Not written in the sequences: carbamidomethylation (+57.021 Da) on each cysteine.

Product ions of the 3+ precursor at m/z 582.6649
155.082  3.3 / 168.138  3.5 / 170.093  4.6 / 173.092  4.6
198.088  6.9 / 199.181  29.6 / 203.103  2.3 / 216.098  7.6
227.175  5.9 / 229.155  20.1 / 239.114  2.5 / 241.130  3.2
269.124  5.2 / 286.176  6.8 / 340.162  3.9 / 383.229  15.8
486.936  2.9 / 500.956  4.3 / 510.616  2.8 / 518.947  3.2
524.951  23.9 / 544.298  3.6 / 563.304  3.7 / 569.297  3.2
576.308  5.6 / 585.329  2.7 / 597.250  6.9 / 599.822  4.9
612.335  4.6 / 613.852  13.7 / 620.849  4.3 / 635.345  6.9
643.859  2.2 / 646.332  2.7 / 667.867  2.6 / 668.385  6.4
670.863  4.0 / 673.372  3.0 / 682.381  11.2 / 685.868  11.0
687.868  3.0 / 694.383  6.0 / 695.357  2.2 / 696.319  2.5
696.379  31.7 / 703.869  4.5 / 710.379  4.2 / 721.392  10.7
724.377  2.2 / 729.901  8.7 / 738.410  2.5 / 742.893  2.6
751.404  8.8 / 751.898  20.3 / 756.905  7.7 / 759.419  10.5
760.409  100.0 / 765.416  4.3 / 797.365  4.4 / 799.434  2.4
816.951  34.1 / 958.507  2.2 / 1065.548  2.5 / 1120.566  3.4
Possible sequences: {"IIQGLRSGGTSRHPGPL": 0.99}
Modified residues: none
Chemical formula: C75H128N26O22
Mass error: +1.8 ppm
Share of listed intensity explained: 62%
Bonds covered: 9 of 16
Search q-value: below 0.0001
Residues whose order the peaks leave open: L5-R6, S7-R12, P16-L17
Marked peaks: 155.082 [internal-PG] | 198.088 [internal-GGT-H2O] | 199.181 [a2] | 216.098 [internal-GGT] | 227.175 [b2] | 229.155 [y2] | 286.176 [y3] | 383.229 [y4] | 613.852 [b12^2] | 667.867 [y13^2] | 673.372 [b13-H2O^2] | 682.381 [b13^2] | 687.868 [y14-NH3^2] | 696.379 [y14^2] | 751.404 [y15-H2O^2] | 751.898 [y15-NH3^2] | 759.419 [b15^2] | 760.409 [y15^2] | 799.434 [b16-NH3^2] | 816.951 [y16^2] | 1065.548 [y11]

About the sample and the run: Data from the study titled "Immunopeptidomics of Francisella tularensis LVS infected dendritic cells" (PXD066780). The peptides went into the measurement without being digested by a protease. Measurements were performed with Q Exactive as the instrument.